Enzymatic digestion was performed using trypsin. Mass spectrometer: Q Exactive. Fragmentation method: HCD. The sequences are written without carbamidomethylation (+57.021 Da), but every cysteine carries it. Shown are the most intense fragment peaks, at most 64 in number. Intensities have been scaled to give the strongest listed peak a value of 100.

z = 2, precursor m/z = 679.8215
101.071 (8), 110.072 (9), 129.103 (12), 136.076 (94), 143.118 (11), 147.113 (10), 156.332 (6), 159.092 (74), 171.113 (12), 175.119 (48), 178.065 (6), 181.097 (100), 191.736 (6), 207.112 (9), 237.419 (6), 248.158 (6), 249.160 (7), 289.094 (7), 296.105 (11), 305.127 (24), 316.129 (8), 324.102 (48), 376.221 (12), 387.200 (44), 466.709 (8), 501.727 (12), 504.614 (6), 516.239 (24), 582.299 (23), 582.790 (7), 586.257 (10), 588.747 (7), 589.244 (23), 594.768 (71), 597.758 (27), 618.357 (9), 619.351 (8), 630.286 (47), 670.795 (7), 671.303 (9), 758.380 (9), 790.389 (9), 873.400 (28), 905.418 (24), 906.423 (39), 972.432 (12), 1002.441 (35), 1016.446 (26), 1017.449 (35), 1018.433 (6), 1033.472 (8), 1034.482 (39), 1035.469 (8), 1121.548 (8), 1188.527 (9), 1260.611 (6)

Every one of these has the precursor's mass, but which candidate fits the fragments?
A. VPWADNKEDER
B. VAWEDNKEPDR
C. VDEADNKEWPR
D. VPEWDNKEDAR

It's B: VAWEDNKEPDR.

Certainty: 99%
Peaks accounted for: 175.119: y1, 387.200: y3, 516.239: y4, 758.380: y6, 873.400: y7, 1002.441: y8, 501.727: y8++, 1188.527: y9, 594.768: y9++, 630.286: y10++, 171.113: b2, 972.432: b8, 586.257: y9-NH3++, 143.118: a2, 671.303: parent-NH3++, 159.092: immonium W